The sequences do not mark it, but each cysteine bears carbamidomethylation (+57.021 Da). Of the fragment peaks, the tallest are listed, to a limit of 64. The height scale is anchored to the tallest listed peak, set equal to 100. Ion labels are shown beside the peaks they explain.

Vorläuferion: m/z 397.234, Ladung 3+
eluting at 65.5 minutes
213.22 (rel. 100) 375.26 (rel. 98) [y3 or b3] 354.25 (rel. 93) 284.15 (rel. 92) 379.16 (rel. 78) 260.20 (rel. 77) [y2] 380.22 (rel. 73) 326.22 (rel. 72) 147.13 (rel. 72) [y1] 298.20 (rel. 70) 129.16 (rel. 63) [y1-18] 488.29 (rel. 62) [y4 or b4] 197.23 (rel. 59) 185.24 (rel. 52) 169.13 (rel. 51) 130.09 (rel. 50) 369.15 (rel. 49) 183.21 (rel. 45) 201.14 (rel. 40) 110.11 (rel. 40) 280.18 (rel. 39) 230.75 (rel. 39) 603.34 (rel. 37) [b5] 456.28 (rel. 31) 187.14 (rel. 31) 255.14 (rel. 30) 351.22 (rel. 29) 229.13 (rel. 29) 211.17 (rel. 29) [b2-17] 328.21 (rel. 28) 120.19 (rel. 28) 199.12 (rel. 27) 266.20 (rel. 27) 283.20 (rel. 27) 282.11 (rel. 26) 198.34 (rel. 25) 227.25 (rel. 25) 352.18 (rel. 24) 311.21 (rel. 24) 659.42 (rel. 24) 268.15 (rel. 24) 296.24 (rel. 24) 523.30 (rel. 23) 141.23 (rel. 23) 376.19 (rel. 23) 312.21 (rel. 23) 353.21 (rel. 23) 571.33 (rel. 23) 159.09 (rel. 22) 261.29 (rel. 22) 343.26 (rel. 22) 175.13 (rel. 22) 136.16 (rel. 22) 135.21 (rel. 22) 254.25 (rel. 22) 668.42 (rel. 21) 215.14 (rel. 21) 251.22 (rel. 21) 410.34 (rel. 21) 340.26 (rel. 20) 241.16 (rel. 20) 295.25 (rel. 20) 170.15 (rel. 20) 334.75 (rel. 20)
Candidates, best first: {"KVM(ox)IDVIDIK": "high, 99%"}
Theoretical neutral mass: 1188.6788 Da
Protein match: DNA-directed RNA polymerase (SPN3US_0034, G5DEC7)
Taxon: Salmonella phage
Measured neutral mass: 1188.680 Da

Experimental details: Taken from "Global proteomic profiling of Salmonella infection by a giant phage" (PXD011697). Derived from Salmonella phage SPN3US. The sample: material: cells; medium: M9CA medium with glucose. Protease: trypsin. For these measurements the instrument was Orbitrap Fusion Lumos. MS2 resolution: low (0.5 m/z tolerance).